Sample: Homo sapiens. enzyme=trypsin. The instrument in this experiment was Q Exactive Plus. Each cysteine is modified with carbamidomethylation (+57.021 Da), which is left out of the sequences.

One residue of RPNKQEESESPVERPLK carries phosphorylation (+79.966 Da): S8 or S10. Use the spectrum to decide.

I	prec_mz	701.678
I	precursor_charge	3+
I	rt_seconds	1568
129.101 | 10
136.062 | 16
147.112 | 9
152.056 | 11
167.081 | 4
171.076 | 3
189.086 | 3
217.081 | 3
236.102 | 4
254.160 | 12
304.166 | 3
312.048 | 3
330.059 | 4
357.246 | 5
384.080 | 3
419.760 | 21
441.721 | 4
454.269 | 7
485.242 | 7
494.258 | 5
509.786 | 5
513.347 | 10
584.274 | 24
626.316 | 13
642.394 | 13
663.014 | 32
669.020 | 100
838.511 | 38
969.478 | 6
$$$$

Judged by b8++ at 485.242 and b8+ at 969.478, the fit is to S10 and not to S8. Site assignment: S10 (RPNKQEESES[+79.9663]PVERPLK).

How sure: 0.99
Peak identities:
ion	m/z
y1+	147.112
y3+	357.246
y4+	513.347
y5+	642.394
y7+	838.511
y7++	419.760
b2+	254.160
b7++	441.721
b8+	969.478
b8++	485.242
y1-H2O+	129.101
y8-H3PO4++	454.269
y8-H2O++	494.258
b5-NH3++	304.166
b10-H3PO4++	584.274
p-H3PO4+++	669.020
internal ES-CO	189.086
internal ES	217.081
internal SES[+79.9663]	384.080